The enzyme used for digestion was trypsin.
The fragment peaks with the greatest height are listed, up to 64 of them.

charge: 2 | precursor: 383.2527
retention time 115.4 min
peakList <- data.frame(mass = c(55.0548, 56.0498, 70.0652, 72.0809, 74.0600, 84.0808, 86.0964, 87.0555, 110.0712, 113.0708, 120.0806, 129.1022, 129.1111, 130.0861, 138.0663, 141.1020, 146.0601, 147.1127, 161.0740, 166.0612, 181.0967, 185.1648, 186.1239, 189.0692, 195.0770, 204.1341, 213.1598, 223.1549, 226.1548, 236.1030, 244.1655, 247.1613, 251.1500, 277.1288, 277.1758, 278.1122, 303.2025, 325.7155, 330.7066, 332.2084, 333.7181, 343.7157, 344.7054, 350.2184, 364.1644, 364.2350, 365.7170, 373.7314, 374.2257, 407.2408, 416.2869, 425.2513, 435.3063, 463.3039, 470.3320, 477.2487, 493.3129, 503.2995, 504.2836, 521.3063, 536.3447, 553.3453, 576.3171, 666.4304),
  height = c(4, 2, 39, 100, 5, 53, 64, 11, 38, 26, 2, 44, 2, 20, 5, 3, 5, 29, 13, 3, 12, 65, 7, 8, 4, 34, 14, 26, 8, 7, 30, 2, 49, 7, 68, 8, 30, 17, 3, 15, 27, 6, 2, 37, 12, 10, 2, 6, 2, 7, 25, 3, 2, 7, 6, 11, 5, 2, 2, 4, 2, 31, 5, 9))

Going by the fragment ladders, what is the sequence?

Neutral precursor mass: 764.491 Da, from m/z 383.2527 at charge 2+.

Starting from water plus a proton (19.018), the y series reads from the C-terminus:
y1 147.1127: +128.0949 = K
y2 204.1341: +57.0214 = G
y3 303.2025: +99.0684 = V
y4 416.2869: +113.0844 = L/I
y5 553.3453: +137.0584 = H
y6 666.4304: +113.0851 = L/I
Step from the final y ion to the whole peptide (MH+): 99.07 = V

b ladder, starting at 1.007 for a proton, read from the N-terminus:
b2 213.1598: +212.1525 = possibly L/I + V (order not shown)
b3 350.2184: +137.0586 = H
b4 463.3039: +113.0855 = L/I
Last b ion to MH+ minus water: 284.18 = possibly K + R (order not shown)

The matching sequence is VLHIVGK, which has a calculated mass of 764.491 Da. The ladders do not distinguish L from I.

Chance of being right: 0.99
Labelled peaks: 72.0809 [immonium V], 84.0808 [immonium K-NH3], 86.0964 [immonium L/I], 110.0712 [immonium H], 129.1022 [y1-H2O], 130.0861 [y1-NH3], 147.1127 [y1], 185.1648 [a2], 186.1239 [y2-H2O], 204.1341 [y2], 213.1598 [b2], 223.1549 [int(LH-CO)], 251.1500 [int(LH)], 277.1758 [y5++], 303.2025 [y3], 332.2084 [b3-H2O], 333.7181 [y6++], 350.2184 [b3], 364.2350 [int(LHI)], 407.2408 [int(HIVG)], 416.2869 [y4], 435.3063 [a4], 463.3039 [b4], 553.3453 [y5], 666.4304 [y6]